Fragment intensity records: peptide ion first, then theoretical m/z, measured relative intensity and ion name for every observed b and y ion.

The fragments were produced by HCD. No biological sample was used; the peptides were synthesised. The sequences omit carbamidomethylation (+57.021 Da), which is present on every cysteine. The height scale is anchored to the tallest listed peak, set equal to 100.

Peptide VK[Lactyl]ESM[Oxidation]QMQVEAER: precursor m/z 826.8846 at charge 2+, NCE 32
175.119 43 y1
300.192 100 b2
304.162 10 y2
366.188 1 y6^2
375.199 32 y3
396.184 1 b6^2
429.234 30 b3
504.241 44 y4
516.266 5 b4
569.255 3 y9^2
603.310 27 y5
612.771 5 y10^2
639.789 1 b10^2
663.302 4 b5
731.368 31 y6
777.350 7 y12^2
791.360 4 b6
862.409 29 y7
922.401 4 b7
990.467 25 y8
1050.459 2 b8
1137.503 11 y9
1149.528 1 b9
1224.535 37 y10
1353.577 42 y11
1553.693 1 y12

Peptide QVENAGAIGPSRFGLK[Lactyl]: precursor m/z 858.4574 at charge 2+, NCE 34
228.134 100 b2
357.177 32 b3
471.220 24 b4
542.257 73 b5
670.315 6 b7
680.373 65 y13^2
1245.695 43 y12
1359.738 34 y13
1488.781 10 y14

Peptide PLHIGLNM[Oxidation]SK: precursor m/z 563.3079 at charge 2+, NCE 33
147.113 42 y1
211.144 12 b2
234.145 17 y2
348.203 63 b3
373.221 6 b7^2
381.180 9 y3
458.239 100 y8^2
461.287 11 b4
495.223 17 y4
514.781 18 y9^2
608.307 5 y5
665.329 96 y6
745.436 5 b7
778.413 72 y7
915.472 38 y8

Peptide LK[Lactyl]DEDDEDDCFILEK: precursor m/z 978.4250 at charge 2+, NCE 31
147.113 43 y1
276.155 29 y2
314.207 100 b2
389.239 49 y3
429.234 62 b3
502.324 17 y4
558.277 9 b4
574.217 1 b9^2
649.392 8 y5
673.304 8 b5
727.767 1 b11^2
788.331 4 b6
917.373 10 b7
1032.400 1 b8
1147.427 5 b9
1168.519 3 y9
1307.458 2 b10

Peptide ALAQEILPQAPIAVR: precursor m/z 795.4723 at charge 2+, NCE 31
175.119 45 y1
185.128 29 b2
256.166 12 b3
274.187 1 y2
345.224 5 y3
384.224 14 b4
426.259 4 y8^2
458.309 1 y4
513.267 18 b5
555.361 6 y5
626.351 24 b6
739.435 1 b7
754.457 2 y7
851.510 100 y8
964.594 31 y9
1035.583 1 b10
1077.678 15 y10
1206.720 19 y11
1245.720 3 b12
1334.779 2 y12
1405.816 1 y13

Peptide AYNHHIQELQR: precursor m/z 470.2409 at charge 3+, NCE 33
175.119 41 y1
235.108 14 b2
303.178 17 y2
312.138 6 b5^2
416.262 33 y3
432.709 6 b7^2
462.257 46 y7^2
486.210 10 b4
530.786 40 y8^2
545.304 56 y4
587.807 27 y9^2
623.268 32 b5
669.339 15 y10^2
673.363 100 y5
736.353 8 b6
786.447 93 y6
923.506 78 y7